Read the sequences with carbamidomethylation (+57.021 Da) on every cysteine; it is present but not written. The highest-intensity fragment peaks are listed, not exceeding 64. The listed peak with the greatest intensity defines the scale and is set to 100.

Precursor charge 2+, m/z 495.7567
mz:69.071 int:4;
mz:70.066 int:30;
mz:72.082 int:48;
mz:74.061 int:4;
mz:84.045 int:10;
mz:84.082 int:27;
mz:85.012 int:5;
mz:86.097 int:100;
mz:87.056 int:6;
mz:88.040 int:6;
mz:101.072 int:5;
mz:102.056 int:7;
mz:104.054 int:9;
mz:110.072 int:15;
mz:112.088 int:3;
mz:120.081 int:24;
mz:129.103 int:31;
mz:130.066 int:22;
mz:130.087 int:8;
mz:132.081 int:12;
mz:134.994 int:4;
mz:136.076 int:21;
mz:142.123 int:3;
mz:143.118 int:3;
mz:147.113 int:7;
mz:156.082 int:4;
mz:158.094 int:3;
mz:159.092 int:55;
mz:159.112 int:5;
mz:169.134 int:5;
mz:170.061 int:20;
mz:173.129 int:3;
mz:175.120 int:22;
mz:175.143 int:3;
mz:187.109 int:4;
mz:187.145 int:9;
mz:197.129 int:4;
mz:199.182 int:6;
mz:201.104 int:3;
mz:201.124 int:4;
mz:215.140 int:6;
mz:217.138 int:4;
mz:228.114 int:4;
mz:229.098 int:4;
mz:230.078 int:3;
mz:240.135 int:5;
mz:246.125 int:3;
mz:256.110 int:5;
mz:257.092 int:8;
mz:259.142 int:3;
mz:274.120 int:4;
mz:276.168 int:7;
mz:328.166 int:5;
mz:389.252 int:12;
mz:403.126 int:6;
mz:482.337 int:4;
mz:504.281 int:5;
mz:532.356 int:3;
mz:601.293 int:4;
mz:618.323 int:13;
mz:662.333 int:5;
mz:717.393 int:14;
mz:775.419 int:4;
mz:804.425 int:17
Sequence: WSVNDITR
Confidence in the match: 0.99
Chemical formula: C43H67N13O14; Theoretical neutral mass: 989.4930 Da; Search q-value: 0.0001; Protein: Glutamate synthase (NADPH) large chain (KsCSTR_11170, Q1PYI0); Protein positions: 485-492; Observed mass: 989.499 Da
What each peak is: 175.12 (y1), 276.17 (y2), 389.25 (y3), 504.28 (y4), 618.32 (y5), 717.39 (y6), 804.43 (y7), 274.12 (b2), 158.09 (y1-NH3), 259.14 (y2-NH3), 601.29 (y5-NH3), 256.11 (b2-H2O), 246.13 (a2), 159.11 (internal SV-CO), 187.11 (internal SV), 187.15 (internal IT-CO), 197.13 (internal IT-H2O), 215.14 (internal IT), 230.08 (internal ND), 72.08 (Imm-V), 74.06 (Imm-T), 86.10 (Imm-L/I), 87.06 (Imm-N), 88.04 (Imm-D), 112.09 (Imm-R-NH3), 159.09 (Imm-W)

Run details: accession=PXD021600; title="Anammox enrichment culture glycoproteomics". Species in the dataset: Candidatus Kuenenia stuttgartensis and Candidatus Brocadia sapporoensis. The study characterises the surface-layer protein glycosylation of anammox bacteria, mainly Ca. Kuenenia stuttgartiensis, using a new untargeted glycoproteomics approach that bins glycan masses from high-resolution shotgun proteomics data. Enrichment culture biomass and a gel-isolated putative surface-layer protein of Ca. Brocadia sapporoensis were analysed. For digestion, trypsin was used. Instrument: Q Exactive; fragmentation: HCD.